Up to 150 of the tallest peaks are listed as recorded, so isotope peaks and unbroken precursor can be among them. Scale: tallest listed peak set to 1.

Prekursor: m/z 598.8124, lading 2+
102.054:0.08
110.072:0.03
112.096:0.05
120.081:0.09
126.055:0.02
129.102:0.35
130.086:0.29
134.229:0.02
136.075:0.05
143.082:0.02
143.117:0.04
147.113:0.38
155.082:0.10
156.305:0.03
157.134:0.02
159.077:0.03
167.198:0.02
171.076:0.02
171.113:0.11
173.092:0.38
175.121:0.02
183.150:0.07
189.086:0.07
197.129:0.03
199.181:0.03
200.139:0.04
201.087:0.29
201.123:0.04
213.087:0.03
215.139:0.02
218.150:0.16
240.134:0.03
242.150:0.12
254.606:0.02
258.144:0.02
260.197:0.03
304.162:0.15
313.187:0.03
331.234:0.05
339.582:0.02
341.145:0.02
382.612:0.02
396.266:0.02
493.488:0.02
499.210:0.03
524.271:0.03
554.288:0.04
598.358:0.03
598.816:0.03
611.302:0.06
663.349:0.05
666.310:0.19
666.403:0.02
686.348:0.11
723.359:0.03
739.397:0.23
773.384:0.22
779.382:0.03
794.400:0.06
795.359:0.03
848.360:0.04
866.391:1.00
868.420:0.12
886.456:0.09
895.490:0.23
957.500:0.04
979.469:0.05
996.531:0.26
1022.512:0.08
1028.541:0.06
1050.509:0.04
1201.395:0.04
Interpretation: AETGVSALDIAK + a sodium ion in place of a proton (+21.982 Da) (site open)
Match probability: 90%
Explained peaks:
| m/z | ion |
|---|---|
| 102.054 | E immonium |
| 129.102 | y1-H2O |
| 130.086 | y1-NH3 |
| 147.113 | y1 |
| 159.077 | TG internal |
| 173.092 | a2 |
| 200.139 | y2-H2O |
| 201.087 | b2 |
| 201.123 | y2-NH3 |
| 218.150 | y2 |
| 240.134 | TGV-H2O internal |
| 258.144 | TGV internal |
| 331.234 | y3 |
| 341.145 | b4-H2O |
| 554.288 | y11-H2O(2+) |
| 739.397 | y7 |
| 866.391 | b9 |
| 895.490 | y9 |
| 979.469 | b10 |
| 996.531 | y10 |
| 1022.512 | a11 |
| 1050.509 | b11 |

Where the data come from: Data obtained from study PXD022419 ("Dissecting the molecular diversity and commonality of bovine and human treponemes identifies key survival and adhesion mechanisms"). The sample: organism: Treponema pedis; material: cell pellet. Protease for the digest: trypsin. Recorded on Q Exactive.